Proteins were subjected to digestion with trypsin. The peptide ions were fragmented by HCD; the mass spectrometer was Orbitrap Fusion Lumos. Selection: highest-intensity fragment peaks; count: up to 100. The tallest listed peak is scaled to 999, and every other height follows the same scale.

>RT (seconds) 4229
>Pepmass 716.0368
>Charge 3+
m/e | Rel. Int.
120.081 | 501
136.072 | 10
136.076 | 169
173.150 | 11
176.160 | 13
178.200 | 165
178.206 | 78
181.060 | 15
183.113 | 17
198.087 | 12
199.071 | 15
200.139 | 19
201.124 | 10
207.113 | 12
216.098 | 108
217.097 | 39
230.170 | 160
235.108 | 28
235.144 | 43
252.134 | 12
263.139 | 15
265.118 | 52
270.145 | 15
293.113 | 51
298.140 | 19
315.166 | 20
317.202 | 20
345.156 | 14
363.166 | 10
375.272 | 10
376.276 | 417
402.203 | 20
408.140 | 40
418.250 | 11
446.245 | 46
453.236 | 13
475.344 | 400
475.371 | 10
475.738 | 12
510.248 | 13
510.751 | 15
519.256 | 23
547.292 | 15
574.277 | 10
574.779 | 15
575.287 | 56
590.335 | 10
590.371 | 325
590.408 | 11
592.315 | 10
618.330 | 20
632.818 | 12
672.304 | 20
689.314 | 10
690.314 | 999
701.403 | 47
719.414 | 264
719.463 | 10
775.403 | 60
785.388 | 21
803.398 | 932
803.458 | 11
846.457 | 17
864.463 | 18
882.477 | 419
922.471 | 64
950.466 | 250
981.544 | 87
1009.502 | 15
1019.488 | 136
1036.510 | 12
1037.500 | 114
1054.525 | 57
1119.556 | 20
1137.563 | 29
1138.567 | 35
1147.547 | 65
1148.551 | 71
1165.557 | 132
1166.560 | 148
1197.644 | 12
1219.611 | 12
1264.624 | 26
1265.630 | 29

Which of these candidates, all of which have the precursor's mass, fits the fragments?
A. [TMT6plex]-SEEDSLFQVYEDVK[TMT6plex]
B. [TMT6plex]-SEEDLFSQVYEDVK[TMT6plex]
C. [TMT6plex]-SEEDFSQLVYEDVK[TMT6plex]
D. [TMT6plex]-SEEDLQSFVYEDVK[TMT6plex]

Option B.

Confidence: 99%
Peaks accounted for: imm(F) at 120.081 | imm(Y) at 136.076 | int SQ-18 at 198.087 | int FS-28 at 207.113 | int SQ at 216.098 | int FS-18 at 217.097 | intact tag at 230.170 | int FS at 235.108 | int VY-28 at 235.144 | int VY at 263.139 | int YE-28 at 265.118 | int YE at 293.113 | int SQV at 315.166 | b1 at 317.202 | int FSQ-18 at 345.156 | int FSQ at 363.166 | y1 at 376.276 | int YED at 408.140 | a2 at 418.250 | b2 at 446.245 | y2 at 475.344 | a3 at 547.292 | b3 at 575.287 | y3 at 590.371 | b4-18 at 672.304 | b4 at 690.314 | y4-18 at 701.403 | y4 at 719.414 | a5 at 775.403 | b5-18 at 785.388 | b5 at 803.398 | y5-18 at 864.463 | y5 at 882.477 | a6 at 922.471 | b6 at 950.466 | y6 at 981.544 | a7 at 1009.502 | b7-18 at 1019.488 | b7 at 1037.500 | a8 at 1137.563 | a8 isotope at 1138.567 | b8-18 at 1147.547 | b8-18 isotope at 1148.551 | b8 at 1165.557 | b8 isotope at 1166.560 | b9 at 1264.624 | b9 isotope at 1265.630